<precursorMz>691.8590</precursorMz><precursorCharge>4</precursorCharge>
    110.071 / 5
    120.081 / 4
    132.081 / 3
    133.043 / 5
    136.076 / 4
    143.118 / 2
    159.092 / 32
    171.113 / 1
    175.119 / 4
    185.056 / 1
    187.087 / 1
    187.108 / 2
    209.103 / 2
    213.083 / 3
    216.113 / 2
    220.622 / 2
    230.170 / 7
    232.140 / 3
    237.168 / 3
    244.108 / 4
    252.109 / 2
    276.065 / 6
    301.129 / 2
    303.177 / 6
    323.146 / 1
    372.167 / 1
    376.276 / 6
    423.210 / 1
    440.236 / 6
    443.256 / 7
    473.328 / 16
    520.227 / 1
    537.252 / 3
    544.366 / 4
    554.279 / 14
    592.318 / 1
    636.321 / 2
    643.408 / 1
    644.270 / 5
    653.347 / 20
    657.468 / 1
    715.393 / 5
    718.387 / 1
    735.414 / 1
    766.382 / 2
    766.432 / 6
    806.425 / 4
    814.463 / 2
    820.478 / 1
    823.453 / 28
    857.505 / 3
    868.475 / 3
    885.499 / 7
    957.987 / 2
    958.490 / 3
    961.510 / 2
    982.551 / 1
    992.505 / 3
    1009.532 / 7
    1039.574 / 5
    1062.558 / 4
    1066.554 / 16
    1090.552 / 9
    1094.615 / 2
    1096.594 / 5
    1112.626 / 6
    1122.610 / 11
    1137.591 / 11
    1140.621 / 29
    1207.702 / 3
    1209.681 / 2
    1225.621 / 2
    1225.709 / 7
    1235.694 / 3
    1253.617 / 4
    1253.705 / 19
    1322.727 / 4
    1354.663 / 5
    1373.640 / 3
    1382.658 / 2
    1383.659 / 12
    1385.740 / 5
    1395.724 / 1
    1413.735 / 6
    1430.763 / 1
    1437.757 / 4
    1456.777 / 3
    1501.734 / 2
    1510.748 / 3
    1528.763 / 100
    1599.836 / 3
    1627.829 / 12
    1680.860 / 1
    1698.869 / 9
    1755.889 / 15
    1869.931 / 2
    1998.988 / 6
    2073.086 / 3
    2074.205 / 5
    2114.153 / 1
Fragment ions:
175.119	y1 +R
232.140	y2 +G
303.177	y3 +A
440.236	y4 +H
220.622	y4^2
554.279	y5 +N
653.347	y6 +V
766.432	y7 +I
823.453	y8 +G
1009.532	y9 +W
1066.554	y10 +G
1137.591	y11 +A
715.393	b4
814.463	b5 +V
885.499	b6 +A
443.256	b6^2
982.551	b7 +P
1039.574	b8 +G
1140.621	b9 +T
1253.705	b10 +L
1413.735	b11 +C(cam)
1528.763	b12 +D
1627.829	b13 +V
1698.869	b14 +A
1755.889	b15 +G
1998.988	b17 +WG
423.210	y4-17
537.252	y5-17
636.321	y6-17
806.425	y8-17
992.505	y9-17
868.475	b6-17
1122.610	b9-18
1235.694	b10-18
1395.724	b11-18
1510.748	b12-18
1680.860	b14-18
857.505	a6
1112.626	a9
1225.709	a10
1385.740	a11
1599.836	a13
143.118	int VA-28
171.113	int VA
209.103	int HA
216.113	int GW-28
244.108	int GW
252.109	int NH
276.065	int C(cam)D
301.129	int GWG
323.146	int NHA
372.167	int AGWG
644.270	int PGTLC(cam)D
110.071	imm. H
133.043	imm. C(cam)
159.092	imm. W
230.170	intact tag
Possible sequences:
- (tmt)-VDRDVAPGTLC(cam)DVAGWGIVNHAGR - 99%
Formula: C116[13C]4H191N36[15N]O36S; Error: -0.3 ppm; Intensity explained: 78%; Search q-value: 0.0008; Protein: Complement factor D (CFD, P00746); Observed mass: 2763.407 Da

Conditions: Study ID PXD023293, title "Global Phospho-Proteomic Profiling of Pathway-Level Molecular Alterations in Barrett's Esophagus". Origin (species): Homo sapiens. Conditions of this sample: material: esophageal biopsy; multiplexed: Barrett's esophagus, paired adjacent normal and non-Barrett's control biopsies. The peptides come from proteins digested with trypsin. Acquired on Q Exactive HF-X. These are deconvoluted peaks, so an ion of higher charge, the precursor included, can appear at its 1+ m/z.